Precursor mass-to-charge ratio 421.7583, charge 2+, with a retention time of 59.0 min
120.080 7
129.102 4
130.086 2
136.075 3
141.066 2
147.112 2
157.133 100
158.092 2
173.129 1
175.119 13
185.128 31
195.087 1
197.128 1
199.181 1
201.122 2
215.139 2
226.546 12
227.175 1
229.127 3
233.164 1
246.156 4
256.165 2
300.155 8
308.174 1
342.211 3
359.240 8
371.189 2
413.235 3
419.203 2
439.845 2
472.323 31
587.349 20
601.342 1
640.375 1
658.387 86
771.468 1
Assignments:
157.133: a2
158.092: y1-NH3
175.119: y1
185.128: b2
199.181: internal-IL-CO
227.175: internal-IL
229.127: y2-NH3
246.156: y2
256.165: b3
300.155: internal-IAD
342.211: y3-NH3
359.240: y3
371.189: b4
472.323: y4
587.349: y5
640.375: y6-H2O
658.387: y6
771.468: y7
Possible sequences:
1) AIADILAR - 99%
Chemical formula: C37H67N11O11 | Mass error: -0.1 ppm | Matched intensity: 86% | Backbone bonds with an ion: 7 of 7 | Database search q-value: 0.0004 | Protein match: Small ribosomal subunit protein uS8 (rpsH, A0ABX5QRI2) | Location: 34-41 | Species: Fervidobacterium changbaicum | Neutral mass: 841.502 Da | Stretches of unproven order: none

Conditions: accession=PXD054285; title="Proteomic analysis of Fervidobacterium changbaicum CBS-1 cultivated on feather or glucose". The sample comes from Fervidobacterium changbaicum. Sample details: strain: CBS-1; genome: CP026721. Digestion enzyme: trypsin. These spectra were measured on Orbitrap Exploris 480.